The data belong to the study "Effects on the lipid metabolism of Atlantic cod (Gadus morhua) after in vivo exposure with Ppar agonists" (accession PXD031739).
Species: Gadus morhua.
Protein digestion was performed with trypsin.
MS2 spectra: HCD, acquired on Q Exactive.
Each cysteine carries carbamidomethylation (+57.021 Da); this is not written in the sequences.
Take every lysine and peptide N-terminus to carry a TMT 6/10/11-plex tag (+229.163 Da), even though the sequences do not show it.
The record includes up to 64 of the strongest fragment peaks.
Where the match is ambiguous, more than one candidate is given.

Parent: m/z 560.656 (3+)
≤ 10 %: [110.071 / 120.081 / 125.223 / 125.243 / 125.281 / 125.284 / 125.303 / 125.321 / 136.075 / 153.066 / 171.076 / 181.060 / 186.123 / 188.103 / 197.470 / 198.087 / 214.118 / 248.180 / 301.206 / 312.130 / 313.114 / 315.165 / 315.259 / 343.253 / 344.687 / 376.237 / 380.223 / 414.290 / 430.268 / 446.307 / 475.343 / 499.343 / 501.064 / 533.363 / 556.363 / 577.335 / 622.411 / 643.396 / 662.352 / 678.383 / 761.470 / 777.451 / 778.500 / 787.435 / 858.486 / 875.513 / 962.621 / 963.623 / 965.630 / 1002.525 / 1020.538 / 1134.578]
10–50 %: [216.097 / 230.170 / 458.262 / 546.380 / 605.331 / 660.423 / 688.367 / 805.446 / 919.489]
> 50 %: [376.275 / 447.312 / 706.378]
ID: PMFTVNTNVAK
How sure: confident, 99%
Next best: none in contention
Mods: only the fixed ones | Formula: C70[13C]8H128N16[15N]2O20S | Monoisotopic mass: 1678.9482 Da | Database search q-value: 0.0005 | Protein match: Macrophage migration inhibitory factor (mif, A0A8C5A4I1) | Position in protein: 2-12 | Neutral mass: 1678.946 Da | Residues the ladder does not order: P1-M2
Fragment assignments: 376.28 [y(1) +K] | 447.31 [y(2) +A] | 546.38 [y(3) +V] | 660.42 [y(4) +N] | 761.47 [y(5) +T] | 875.51 [y(6) +N] | 458.26 [b(2) +PM] | 605.33 [b(3) +F] | 706.38 [b(4) +T] | 805.45 [b(5) +V] | 919.49 [b(6) +N] | 1020.54 [b(7) +T] | 1134.58 [b(8) +N] | 643.40 [y(4)-NH3] | 858.49 [y(6)-NH3] | 688.37 [b(4)-H2O] | 787.44 [b(5)-H2O] | 1002.53 [b(7)-H2O] | 430.27 [a(2)] | 577.34 [a(3)] | 678.38 [a(4)] | 777.45 [a(5)] | 186.12 [int VN-CO] | 188.10 [int NT-CO] | 198.09 [int NT-H2O] | 214.12 [int VN] | 216.10 [int NT] | 315.17 [int TVN] | 120.08 [immonium F] | 230.17 [whole tag]